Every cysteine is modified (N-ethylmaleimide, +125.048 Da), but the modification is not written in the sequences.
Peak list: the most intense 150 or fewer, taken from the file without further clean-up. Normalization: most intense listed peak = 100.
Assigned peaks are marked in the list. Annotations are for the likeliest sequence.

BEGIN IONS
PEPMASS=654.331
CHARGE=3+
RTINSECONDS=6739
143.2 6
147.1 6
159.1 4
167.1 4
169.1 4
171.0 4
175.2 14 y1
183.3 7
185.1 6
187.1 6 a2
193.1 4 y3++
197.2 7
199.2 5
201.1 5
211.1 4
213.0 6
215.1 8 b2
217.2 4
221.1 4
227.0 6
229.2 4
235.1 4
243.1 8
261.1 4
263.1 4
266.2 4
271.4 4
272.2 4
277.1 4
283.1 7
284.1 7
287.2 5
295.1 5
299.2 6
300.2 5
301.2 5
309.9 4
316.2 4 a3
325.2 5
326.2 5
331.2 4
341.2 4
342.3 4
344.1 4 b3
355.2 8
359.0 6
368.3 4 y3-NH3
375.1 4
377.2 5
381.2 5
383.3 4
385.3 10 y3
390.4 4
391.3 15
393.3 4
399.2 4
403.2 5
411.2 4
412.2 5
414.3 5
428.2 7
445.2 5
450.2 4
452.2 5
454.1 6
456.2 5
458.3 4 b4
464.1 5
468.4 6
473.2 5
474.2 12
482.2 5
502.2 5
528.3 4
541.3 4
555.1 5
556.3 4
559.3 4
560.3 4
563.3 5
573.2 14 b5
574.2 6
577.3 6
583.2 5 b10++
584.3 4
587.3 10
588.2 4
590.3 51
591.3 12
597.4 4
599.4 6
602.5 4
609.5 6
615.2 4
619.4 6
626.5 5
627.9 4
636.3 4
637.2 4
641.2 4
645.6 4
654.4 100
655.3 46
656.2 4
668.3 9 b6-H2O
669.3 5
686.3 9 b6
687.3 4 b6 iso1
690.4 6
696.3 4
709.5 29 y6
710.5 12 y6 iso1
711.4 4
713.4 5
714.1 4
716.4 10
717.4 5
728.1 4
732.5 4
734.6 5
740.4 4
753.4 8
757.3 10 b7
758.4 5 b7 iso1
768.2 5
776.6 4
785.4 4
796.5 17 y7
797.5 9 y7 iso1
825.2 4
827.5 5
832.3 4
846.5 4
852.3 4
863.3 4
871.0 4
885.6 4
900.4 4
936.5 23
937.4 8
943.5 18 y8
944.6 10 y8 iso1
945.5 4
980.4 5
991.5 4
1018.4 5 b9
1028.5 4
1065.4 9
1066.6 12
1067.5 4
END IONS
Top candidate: (ac)-ATENDIANFFSPLNPIR (confidence 80%)
Measured neutral mass: 1959.971 Da

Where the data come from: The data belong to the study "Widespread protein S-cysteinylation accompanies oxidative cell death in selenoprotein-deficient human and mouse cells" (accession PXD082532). Species in the dataset: Homo sapiens and Mus musculus. Recorded for this sample: extract: in-gel tryptic digest. Proteolytic enzyme: trypsin. Note that the data were acquired on Orbitrap Fusion Lumos with HCD fragmentation. The fragment scans are low resolution (about ±0.5 m/z).